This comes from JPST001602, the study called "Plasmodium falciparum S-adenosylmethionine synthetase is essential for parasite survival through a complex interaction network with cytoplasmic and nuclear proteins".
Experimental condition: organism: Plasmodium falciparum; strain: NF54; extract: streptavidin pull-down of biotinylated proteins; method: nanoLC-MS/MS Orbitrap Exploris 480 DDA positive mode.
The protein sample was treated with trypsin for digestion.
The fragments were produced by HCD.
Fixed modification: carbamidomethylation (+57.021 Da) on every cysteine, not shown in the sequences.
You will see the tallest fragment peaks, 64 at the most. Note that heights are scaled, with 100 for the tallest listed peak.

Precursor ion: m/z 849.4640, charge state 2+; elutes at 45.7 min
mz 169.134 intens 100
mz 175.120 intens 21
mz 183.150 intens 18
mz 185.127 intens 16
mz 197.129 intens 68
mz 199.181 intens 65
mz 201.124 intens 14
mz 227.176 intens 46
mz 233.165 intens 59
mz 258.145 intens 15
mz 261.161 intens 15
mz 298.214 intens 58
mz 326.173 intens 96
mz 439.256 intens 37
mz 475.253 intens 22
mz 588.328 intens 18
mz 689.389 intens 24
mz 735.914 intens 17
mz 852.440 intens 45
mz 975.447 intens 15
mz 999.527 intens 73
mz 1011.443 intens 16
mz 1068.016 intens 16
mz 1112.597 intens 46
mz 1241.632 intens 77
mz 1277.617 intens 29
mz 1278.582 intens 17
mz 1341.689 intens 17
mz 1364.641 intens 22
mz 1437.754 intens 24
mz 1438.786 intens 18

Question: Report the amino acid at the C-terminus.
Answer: Lysine, K.

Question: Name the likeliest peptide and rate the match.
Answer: LFPVEIFYTLQAEK
Estimated confidence: 99%

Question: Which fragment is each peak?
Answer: 1241.632 y10, 999.527 y8, 233.165 a2, 1112.597 y9, 852.440 y7, 439.256 PVEI internal, 689.389 y6, 1437.754 y12, 475.253 y4, 588.328 y5, 258.145 y2-H2O, 261.161 b2

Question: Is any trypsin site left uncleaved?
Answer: There are none.